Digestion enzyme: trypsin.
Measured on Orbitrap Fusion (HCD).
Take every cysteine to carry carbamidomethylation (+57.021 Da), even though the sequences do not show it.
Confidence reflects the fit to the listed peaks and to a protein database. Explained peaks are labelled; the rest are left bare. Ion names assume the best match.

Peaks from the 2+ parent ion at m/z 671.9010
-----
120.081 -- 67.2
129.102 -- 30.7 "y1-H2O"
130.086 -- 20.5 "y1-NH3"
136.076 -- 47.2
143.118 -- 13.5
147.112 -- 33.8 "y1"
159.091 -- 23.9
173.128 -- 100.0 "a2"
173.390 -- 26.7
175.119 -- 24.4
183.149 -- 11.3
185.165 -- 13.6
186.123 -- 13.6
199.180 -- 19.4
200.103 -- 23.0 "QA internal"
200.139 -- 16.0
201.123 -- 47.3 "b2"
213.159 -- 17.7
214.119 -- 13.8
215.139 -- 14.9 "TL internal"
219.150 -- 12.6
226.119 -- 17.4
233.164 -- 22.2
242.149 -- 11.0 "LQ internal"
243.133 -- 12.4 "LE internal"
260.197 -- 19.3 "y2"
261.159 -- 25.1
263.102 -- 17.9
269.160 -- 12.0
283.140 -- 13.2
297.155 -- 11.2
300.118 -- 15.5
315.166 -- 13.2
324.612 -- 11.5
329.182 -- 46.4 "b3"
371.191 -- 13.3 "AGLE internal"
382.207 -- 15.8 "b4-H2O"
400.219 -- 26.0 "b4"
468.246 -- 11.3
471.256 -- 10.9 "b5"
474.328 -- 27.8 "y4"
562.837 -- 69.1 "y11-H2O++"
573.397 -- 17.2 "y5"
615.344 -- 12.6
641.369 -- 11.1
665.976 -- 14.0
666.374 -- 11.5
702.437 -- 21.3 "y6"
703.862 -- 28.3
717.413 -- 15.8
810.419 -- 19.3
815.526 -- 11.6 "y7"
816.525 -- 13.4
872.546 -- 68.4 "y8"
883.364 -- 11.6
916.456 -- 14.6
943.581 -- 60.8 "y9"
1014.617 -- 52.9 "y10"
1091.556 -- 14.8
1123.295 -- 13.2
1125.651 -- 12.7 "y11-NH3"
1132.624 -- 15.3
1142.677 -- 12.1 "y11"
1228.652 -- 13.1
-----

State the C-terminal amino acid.
K = lysine.

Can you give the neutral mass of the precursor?
(m/z − 1.00728) × 2 = 1341.787 Da.

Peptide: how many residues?
The peptide is 13 residues long.

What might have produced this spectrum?
SLQAAGLEVTLIK (confidence 99%)

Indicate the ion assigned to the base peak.
The m/z 173.128 peak is a2, meaning the first 2 residues (SL), charge 1+, minus CO.

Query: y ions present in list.
y1, y2, y4, y5, y6, y7, y8, y9, y10 and y11.

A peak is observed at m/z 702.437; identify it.
Peak at m/z 702.437, assigned y6: the last 6 residues (EVTLIK), charge 1+.